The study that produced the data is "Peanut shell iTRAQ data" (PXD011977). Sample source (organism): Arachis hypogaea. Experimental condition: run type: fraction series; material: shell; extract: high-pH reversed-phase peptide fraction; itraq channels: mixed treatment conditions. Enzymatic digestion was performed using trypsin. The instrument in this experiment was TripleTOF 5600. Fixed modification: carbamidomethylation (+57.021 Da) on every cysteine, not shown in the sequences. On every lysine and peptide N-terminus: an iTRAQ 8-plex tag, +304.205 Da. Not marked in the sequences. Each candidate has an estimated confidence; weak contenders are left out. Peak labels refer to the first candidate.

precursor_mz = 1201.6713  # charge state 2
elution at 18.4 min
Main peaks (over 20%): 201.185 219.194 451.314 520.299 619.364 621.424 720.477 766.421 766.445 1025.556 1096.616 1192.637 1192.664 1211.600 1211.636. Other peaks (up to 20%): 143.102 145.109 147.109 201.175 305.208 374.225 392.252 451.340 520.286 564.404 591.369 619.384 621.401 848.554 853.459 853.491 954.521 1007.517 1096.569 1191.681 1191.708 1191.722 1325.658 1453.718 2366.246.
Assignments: 451.314 (y1 +K); 564.404 (y2 +I); 621.424 (y3 +G); 848.554 (y5 +QV); 1191.708 (y8 +NQT); 392.252 (b1 +S); 520.299 (b2 +Q); 619.364 (b3 +V); 766.445 (b4 +F); 853.459 (b5 +S); 954.521 (b6 +T); 1025.556 (b7 +A); 1211.636 (b9 +AD); 1325.658 (b10 +N); 1453.718 (b11 +Q); 766.421 (y12-H2O++); 591.369 (a3); 1192.664 (precursor-H2O++)
Best candidate: SQVFSTAADNQTQVGIK
Confidence: secure
Chemical formula: C90[13C]14H172N28[15N]2O34
Precursor error: +9.1 ppm
Share of listed intensity explained: 60%
Bond coverage: 14 of 16
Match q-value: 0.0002
Measured neutral mass: 2401.328 Da